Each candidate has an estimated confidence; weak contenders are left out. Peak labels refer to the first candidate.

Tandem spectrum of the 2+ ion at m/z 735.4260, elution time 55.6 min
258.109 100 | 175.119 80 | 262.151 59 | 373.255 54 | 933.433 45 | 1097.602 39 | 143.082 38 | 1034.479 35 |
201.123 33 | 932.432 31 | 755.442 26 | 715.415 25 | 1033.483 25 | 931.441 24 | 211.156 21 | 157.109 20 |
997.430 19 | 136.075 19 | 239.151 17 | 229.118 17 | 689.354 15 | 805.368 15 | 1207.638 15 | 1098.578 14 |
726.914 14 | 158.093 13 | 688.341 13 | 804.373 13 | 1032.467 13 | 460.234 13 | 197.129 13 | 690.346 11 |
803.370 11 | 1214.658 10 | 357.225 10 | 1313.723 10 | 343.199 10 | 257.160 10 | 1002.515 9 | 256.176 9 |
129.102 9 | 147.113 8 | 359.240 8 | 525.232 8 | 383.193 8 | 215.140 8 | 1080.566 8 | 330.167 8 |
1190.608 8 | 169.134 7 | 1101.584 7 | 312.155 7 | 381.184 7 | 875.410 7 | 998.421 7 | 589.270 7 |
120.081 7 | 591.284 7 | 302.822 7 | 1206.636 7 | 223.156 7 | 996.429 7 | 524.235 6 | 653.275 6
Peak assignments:
175.119  y1
373.255  y3
715.415  y6
1002.515  y9
1101.584  y10
1214.658  y11
1313.723  y12
256.176  b2
755.442  b7
1097.602  b10
157.109  y1-18
158.093  y1-17
257.160  y2-17
239.151  b2-17
1080.566  b10-17
726.914  p-17^2
Candidate sequences:
#1 RVIVATDNLDVVR (99%)
PTMs: none
Elemental formula: C63H112N20O20
Calculated monoisotopic mass: 1468.8362 Da
Mass error: +0.9 ppm
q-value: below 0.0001
Taxon: Proteus mirabilis
Neutral mass: 1468.837 Da

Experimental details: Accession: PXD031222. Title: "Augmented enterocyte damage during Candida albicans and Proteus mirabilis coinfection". The study covers Candida albicans and Proteus mirabilis HI4320. Pellets were bead-beaten in SDS lysis buffer; supernatants were concentrated on C4 SPE. Proteins were reduced, alkylated, acetone-precipitated and digested with trypsin/LysC. Nano-LC on a 50 cm C18 column, positive ESI, Q Exactive HF data-dependent Top15 HCD, label-free. The protease used was trypsin. Instrument used: Q Exactive HF.